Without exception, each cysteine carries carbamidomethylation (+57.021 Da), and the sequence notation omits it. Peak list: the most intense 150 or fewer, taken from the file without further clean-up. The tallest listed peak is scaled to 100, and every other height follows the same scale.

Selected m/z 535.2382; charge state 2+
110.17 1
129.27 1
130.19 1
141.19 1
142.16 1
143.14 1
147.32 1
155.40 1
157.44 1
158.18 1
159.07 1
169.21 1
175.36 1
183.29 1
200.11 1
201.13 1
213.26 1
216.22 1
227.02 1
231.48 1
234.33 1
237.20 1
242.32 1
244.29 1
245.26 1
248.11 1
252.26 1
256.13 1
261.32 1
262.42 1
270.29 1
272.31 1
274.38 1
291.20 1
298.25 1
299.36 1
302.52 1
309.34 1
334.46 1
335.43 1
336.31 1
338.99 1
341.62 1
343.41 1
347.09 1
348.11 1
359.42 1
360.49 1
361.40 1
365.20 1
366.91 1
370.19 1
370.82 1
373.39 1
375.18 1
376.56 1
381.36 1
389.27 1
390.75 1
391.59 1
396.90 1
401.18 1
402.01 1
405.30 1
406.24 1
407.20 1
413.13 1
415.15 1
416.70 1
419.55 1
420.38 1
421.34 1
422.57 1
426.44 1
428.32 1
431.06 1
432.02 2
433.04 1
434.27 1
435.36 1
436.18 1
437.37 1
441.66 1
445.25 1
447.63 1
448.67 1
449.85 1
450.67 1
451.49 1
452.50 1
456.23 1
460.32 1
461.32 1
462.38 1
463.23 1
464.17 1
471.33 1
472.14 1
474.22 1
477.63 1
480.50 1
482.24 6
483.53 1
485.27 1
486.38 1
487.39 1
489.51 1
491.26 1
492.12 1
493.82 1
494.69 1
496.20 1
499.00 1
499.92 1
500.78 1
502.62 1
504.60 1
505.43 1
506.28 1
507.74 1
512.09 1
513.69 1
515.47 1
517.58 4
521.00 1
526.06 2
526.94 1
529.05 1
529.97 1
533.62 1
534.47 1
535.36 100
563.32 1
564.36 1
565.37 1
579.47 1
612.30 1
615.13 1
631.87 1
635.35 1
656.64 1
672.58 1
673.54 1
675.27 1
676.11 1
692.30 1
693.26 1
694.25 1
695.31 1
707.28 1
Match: QHESNDPSR (confidence 0.95)
Mods: none; Elemental formula: C41H64N16O18; Theoretical neutral mass: 1068.4584 Da; Error: +3.2 ppm; Intensity explained: 6%; Backbone bonds with an ion: 6 of 8; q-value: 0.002; Protein: Heat shock protein beta-9 (Hspb9, Q9DAM3); Neutral mass: 1068.462 Da; Order not shown by the fragments: H2-S4
Matched peaks: 175.36 [y1 +R] | 262.42 [y2 +S] | 359.42 [y3 +P] | 474.22 [y4 +D] | 471.33 [y8^2+] | 482.24 [b4]

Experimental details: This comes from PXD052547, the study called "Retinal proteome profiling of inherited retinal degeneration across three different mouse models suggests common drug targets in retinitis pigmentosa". Derived from Mus musculus. The study profiles the retinal proteome of three inherited retinal degeneration mouse models (rd10, RhoP23H/WT and Rpe65 knockout) against age- and sex-matched wild-type mice to find shared disease pathways and drug targets in retinitis pigmentosa. Cohorts were raised at two institutions and measured in three facilities with data-dependent or data-independent acquisition. The runs here are P23H heterozygous retinas from one data-dependent acquisition cohort. Conditions of this sample: material: retina; genotype: RhoP23H/WT heterozygous; health: retinitis pigmentosa model (autosomal dominant). Protease used: trypsin. MS2 spectra: HCD, acquired on Orbitrap Fusion Lumos. Fragments were measured at unit resolution, so match them within 0.5 m/z.